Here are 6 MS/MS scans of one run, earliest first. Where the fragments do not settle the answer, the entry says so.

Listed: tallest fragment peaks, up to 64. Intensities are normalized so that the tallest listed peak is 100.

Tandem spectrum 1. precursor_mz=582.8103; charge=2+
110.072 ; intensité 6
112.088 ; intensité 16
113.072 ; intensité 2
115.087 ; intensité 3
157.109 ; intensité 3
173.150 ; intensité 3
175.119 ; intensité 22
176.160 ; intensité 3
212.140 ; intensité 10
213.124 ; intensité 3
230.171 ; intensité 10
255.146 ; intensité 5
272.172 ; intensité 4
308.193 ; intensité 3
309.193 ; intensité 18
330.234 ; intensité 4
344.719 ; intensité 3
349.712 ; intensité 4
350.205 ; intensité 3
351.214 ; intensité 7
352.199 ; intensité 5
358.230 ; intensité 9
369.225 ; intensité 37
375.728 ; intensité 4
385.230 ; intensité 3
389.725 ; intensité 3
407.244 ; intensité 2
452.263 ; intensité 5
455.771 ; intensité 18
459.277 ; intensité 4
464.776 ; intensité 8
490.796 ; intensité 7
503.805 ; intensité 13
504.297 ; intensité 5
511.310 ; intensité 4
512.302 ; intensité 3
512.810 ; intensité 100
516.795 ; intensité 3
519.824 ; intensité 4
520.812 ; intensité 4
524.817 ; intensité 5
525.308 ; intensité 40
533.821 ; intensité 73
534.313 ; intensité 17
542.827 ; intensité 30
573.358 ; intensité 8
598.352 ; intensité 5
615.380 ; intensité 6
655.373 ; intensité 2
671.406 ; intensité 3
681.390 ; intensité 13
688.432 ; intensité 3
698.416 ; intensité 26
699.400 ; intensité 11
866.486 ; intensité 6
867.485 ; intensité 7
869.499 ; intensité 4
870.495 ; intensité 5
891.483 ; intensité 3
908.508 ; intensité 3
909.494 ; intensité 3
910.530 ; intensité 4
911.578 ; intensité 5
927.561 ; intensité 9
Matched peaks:
175.119  y(1)
272.172  y(2)
369.225  y(3)
358.230  b(1)
459.277  b(2)
615.380  b(3)
157.109  y(1)-H2O
255.146  y(2)-NH3
351.214  y(3)-H2O
352.199  y(3)-NH3
452.263  y(4)-H3PO4
598.352  b(3)-NH3
698.416  b(4)-H3PO4
349.712  b(4)-H3PO4^2+
330.234  a(1)
533.821  precursor-H3PO4^2+
112.088  imm(R-NH3)
230.171  tag ion
Assignment: (+229.16)-QTRT(+79.97)PPR
Conf.: almost certain, 99%
Other possibilities: -

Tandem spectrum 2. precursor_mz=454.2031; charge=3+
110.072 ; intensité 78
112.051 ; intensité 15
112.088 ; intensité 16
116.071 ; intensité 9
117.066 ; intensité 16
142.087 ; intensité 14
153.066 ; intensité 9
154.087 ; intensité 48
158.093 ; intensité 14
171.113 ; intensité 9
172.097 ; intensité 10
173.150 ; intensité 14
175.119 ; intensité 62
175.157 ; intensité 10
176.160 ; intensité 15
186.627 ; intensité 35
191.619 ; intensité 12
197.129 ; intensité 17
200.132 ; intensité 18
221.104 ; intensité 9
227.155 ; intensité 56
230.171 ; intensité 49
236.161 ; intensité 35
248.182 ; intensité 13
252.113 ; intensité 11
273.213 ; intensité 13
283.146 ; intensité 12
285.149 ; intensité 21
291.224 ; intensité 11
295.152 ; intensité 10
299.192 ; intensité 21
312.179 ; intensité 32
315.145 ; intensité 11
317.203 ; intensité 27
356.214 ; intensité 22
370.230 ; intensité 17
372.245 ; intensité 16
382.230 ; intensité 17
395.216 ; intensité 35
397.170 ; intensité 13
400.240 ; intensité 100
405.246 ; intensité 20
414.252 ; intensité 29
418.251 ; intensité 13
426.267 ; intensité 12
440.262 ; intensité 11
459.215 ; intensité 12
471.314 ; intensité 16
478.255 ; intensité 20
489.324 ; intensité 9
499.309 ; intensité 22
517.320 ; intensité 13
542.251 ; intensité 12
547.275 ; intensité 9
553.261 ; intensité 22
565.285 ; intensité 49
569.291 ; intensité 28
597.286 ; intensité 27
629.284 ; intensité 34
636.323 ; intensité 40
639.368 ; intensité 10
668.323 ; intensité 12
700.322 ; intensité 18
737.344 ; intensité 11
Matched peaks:
175.119  y(1)
312.179  y(2)
459.215  y(3)
317.203  b(1)
418.251  b(2)
517.320  b(3)
158.093  y(1)-NH3
295.152  y(2)-NH3
395.216  y(3)-CH4SO
542.251  y(4)-CH4SO
400.240  b(2)-H2O
499.309  b(3)-H2O
737.344  b(5)-H2O
489.324  a(3)
110.072  imm(H)
112.088  imm(R-NH3)
230.171  tag ion
Assignment: (+229.16)-STVAS(+79.97)M(+15.99)M(+15.99)HR
Conf.: about even, 55%
Other possibilities: (+229.16)-ST(+79.97)VASM(+15.99)M(+15.99)HR [less likely, 25%]; (+229.16)-S(+79.97)TVASM(+15.99)M(+15.99)HR [less likely, 15%]

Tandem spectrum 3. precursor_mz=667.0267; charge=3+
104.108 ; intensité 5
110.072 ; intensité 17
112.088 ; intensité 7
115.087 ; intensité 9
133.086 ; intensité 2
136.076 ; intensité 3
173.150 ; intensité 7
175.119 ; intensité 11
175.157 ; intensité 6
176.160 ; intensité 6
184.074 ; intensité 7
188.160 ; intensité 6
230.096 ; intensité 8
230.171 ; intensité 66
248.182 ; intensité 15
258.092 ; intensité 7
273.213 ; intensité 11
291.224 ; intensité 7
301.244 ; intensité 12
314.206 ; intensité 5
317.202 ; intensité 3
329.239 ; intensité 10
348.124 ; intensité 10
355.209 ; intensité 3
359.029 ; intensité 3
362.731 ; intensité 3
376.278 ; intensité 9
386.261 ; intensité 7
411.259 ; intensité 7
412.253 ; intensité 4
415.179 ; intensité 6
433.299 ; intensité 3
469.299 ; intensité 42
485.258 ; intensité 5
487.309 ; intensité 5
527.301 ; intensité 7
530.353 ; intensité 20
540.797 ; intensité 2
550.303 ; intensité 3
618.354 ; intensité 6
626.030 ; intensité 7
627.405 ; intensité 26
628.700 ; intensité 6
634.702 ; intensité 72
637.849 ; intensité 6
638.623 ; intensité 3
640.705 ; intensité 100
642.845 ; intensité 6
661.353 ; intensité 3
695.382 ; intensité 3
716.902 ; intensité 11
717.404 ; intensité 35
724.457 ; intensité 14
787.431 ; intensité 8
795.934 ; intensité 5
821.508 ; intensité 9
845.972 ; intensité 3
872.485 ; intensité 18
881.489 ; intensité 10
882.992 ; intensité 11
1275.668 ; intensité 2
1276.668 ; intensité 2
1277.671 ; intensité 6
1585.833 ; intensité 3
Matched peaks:
376.278  y(1)
433.299  y(2)
530.353  y(3)
627.405  y(4)
314.206  y(4)^2+
724.457  y(5)
362.731  y(5)^2+
821.508  y(6)
411.259  y(6)^2+
716.902  y(11)^2+
329.239  b(1)
386.261  b(2)
469.299  b(3)-H3PO4
412.253  b(6)-H3PO4^2+
540.797  b(8)-H3PO4^2+
637.849  b(10)-H3PO4^2+
301.244  a(1)
661.353  precursor-NH3^3+
355.209  int PTR
112.088  imm(R-NH3)
230.171  tag ion
Assignment: (+229.16)-VGT(+79.97)PTRPC(+57.02)PPPPGK(+229.16)
Conf.: highly likely, 90%
Other possibilities: (+229.16)-VGTPT(+79.97)RPC(+57.02)PPPPGK(+229.16) [less likely, 5%]

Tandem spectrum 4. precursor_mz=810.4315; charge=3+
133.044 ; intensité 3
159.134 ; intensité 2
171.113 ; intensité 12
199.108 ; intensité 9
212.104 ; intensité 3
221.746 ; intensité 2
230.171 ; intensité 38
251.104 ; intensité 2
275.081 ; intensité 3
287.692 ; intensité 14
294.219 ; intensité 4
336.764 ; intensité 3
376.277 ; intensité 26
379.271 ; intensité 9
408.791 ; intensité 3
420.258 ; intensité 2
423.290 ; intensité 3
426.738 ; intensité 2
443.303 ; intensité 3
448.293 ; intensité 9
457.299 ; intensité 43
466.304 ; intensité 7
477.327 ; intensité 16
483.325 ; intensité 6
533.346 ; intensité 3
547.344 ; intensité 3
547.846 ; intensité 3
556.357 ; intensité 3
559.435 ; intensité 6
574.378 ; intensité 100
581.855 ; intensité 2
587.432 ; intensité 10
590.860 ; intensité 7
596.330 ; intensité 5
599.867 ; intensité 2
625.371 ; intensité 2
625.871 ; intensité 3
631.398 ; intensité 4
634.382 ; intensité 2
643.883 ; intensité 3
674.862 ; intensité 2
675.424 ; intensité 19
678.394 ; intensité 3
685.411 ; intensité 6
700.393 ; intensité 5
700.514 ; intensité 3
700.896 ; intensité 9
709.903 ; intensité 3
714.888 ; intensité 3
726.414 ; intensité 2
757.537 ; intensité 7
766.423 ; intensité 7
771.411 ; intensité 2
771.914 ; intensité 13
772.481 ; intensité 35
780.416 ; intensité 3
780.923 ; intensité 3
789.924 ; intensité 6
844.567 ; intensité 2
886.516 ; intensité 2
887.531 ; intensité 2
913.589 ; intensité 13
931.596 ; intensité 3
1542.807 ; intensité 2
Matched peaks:
376.277  y(1)
477.327  y(2)
574.378  y(3)
287.692  y(3)^2+
675.424  y(4)
772.481  y(5)
886.516  y(6)
587.432  b(1)
294.219  b(1)^2+
700.514  b(2)
757.537  b(3)
379.271  b(3)^2+
844.567  b(4)
931.596  b(5)
466.304  b(5)^2+
913.589  b(5)-H2O
457.299  b(5)-H2O^2+
599.867  b(8)-H3PO4^2+
780.416  b(11)-H3PO4^2+
559.435  a(1)
171.113  int LG
199.108  int PT
212.104  int NP
275.081  int C(+57.02)N
133.044  imm(C(cam))
230.171  tag ion
780.923  b(11)-H3PO4^2+ iso1
Assignment: (+229.16)-K(+229.16)LGSSPTS(+79.97)SC(+57.02)NPTPTK(+229.16)
Conf.: about even, 40%
Other possibilities: (+229.16)-K(+229.16)LGSS(+79.97)PTSSC(+57.02)NPTPTK(+229.16) [less likely, 35%]; (+229.16)-K(+229.16)LGSSPT(+79.97)SSC(+57.02)NPTPTK(+229.16) [less likely, 20%]

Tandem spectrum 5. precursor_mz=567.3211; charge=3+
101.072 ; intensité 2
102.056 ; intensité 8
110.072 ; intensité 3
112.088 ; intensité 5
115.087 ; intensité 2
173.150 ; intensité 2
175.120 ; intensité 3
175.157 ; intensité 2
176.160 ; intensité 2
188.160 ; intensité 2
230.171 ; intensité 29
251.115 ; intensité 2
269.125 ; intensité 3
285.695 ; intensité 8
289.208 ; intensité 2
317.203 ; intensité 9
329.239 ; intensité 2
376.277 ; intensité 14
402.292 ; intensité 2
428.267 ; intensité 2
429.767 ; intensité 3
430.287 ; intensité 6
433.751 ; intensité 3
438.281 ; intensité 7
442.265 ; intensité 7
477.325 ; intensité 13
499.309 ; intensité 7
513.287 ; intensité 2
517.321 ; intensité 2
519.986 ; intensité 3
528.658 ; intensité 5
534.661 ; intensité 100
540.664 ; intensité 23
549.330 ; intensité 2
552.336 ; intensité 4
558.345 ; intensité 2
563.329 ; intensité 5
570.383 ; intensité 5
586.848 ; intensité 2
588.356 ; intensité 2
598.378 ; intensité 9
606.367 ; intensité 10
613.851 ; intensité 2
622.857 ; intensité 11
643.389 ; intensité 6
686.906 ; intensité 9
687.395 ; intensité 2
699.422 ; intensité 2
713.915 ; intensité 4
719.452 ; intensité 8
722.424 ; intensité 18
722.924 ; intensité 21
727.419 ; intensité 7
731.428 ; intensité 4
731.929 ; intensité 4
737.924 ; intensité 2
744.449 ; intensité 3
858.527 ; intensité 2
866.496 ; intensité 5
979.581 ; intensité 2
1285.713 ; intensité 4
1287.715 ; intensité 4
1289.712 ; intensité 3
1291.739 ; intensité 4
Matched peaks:
376.277  y(1)
477.325  y(2)
606.367  y(3)
719.452  y(4)
438.281  y(5)^2+
552.336  y(7)^2+
317.203  b(1)
430.287  b(2)
588.356  y(3)-H2O
858.527  y(5)-NH3
429.767  y(5)-NH3^2+
586.848  y(8)-H3PO4^2+
643.389  y(9)-H3PO4^2+
499.309  b(3)-H3PO4
598.378  b(4)-H3PO4
727.419  b(5)-H3PO4
442.265  b(6)-H3PO4^2+
563.329  b(8)-H3PO4^2+
613.851  b(9)-H3PO4^2+
289.208  a(1)
402.292  a(2)
534.661  precursor-H3PO4^3+
102.056  imm(E)
112.088  imm(R-NH3)
230.171  tag ion
Assignment: (+229.16)-SLS(+79.97)VERLETK(+229.16)
Conf.: almost certain, 99%
Other possibilities: -

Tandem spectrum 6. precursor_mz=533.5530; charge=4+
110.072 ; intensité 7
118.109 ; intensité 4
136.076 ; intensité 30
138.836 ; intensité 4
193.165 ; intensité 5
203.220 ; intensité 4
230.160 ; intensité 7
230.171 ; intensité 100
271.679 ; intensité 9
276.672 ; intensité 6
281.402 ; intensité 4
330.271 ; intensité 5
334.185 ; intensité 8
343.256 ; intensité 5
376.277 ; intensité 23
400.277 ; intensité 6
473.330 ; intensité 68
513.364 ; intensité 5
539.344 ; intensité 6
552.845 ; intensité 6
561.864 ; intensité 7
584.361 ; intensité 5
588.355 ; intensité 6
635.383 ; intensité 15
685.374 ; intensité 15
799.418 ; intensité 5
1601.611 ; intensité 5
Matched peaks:
376.277  y(1)
473.330  y(2)
343.256  b(1)
400.277  b(2)
584.361  y(3)-NH3
552.845  y(5)-NH3^2+
685.374  b(5)-H3PO4
799.418  b(6)-H3PO4
635.383  b(8)-H3PO4^2+
136.076  imm(Y)
230.171  tag ion
Assignment: (+229.16)-IGS(+79.97)TDNIK(+229.16)YQPK(+229.16)
Conf.: about even, 50%
Other possibilities: (+229.16)-IGST(+79.97)DNIK(+229.16)YQPK(+229.16) [about even, 45%]

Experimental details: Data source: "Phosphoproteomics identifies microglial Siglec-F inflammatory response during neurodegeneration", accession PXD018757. Sampled organism(s): Mus musculus. Sample details: method: TMT labelled, phosphopeptide enrichment, LC-MS/MS. The protein sample was treated with trypsin for digestion. Fragmentation was done with HCD.